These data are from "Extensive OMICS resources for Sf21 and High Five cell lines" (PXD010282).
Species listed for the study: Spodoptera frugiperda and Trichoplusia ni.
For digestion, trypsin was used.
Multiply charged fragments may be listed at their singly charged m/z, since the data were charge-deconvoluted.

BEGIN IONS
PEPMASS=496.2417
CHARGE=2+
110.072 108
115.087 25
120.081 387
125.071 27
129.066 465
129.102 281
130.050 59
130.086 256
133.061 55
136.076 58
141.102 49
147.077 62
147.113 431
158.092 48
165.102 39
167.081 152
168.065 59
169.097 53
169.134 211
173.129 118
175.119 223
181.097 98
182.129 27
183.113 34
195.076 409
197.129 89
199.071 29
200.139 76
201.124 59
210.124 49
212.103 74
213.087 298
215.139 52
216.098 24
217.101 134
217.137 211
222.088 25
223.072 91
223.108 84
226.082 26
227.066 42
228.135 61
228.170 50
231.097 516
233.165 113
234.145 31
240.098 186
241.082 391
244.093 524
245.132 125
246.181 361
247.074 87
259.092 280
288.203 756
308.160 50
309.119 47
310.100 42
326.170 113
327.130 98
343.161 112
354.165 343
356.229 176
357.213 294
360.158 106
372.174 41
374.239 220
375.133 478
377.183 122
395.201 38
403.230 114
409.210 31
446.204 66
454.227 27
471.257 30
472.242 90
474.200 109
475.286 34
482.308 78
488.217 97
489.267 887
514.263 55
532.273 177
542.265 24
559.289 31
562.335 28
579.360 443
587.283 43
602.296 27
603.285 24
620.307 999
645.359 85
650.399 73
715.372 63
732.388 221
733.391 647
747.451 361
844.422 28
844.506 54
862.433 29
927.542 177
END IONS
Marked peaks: 147.113 y1 +K; 246.181 y2 +V; 374.239 y3 +Q; 489.267 y4 +D; 620.307 y5 +M; 733.391 y6 +L; 862.433 y7 +E; 259.092 b2 +EE; 372.174 b3 +L; 129.102 y1-H2O; 130.086 y1-NH3; 228.170 y2-H2O; 356.229 y3-H2O; 357.213 y3-NH3; 471.257 y4-H2O; 472.242 y4-NH3; 602.296 y5-H2O; 603.285 y5-NH3; 844.422 y7-H2O; 241.082 b2-H2O; 354.165 b3-H2O; 231.097 a2; 343.161 int DQV; 360.158 int LMD; 375.133 int MDQ; 474.200 int MDQV; 488.217 int LMDQ
Best candidate: EELMDQVK (confidence 99%)
Modifications: none
Elemental formula: C41H70N10O16S
Matched intensity: 46%
Bonds covered: 7 of 7
Precursor neutral mass: 990.469 Da
Order taken from the database: none